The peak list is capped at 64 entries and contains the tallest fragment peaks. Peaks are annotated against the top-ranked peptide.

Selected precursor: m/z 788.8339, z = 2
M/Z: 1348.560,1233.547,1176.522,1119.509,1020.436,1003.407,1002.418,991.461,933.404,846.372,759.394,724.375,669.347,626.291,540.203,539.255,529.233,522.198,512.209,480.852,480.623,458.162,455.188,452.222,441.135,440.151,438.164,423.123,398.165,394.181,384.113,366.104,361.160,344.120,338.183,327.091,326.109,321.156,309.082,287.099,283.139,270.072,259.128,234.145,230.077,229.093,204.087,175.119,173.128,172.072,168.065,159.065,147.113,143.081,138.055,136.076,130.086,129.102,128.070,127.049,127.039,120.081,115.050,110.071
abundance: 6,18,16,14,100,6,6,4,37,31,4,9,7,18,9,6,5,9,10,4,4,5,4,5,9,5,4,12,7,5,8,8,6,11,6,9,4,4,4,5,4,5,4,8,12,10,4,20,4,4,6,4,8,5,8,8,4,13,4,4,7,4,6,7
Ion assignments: y1 at 175.119 | y2 at 338.183 | y3 at 452.222 | y4 at 539.255 | y5 at 626.291 | y7 at 846.372 | y8 at 933.404 | y9 at 1020.436 | y10 at 1119.509 | y11 at 1176.522 | y12 at 1233.547 | b2 at 115.050 | b3 at 229.093 | b4 at 344.120 | b6 at 458.162 | y2-NH3 at 321.156 | y9-H2O at 1002.418 | y9-NH3 at 1003.407 | b4-H2O at 326.109 | b4-NH3 at 327.091 | b5-NH3 at 384.113 | b6-H2O at 440.151 | b6-NH3 at 441.135 | b7-NH3 at 540.203 | internal-GN at 172.072 | internal-ND at 230.077 | internal-GND at 287.099 | Imm-Y at 136.076
Proposed peptide: GGNDGGVSSGYSSNYR (0.99)
Modified residues: none | Elemental formula: C63H93N21O27 | Calculated monoisotopic mass: 1575.6550 Da | Mass error: -1.1 ppm | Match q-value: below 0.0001 | Observed mass: 1575.653 Da

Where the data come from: Source species: Drosophila melanogaster. The peptides result from digestion with trypsin. Fragmentation by HCD; spectra measured on Q Exactive.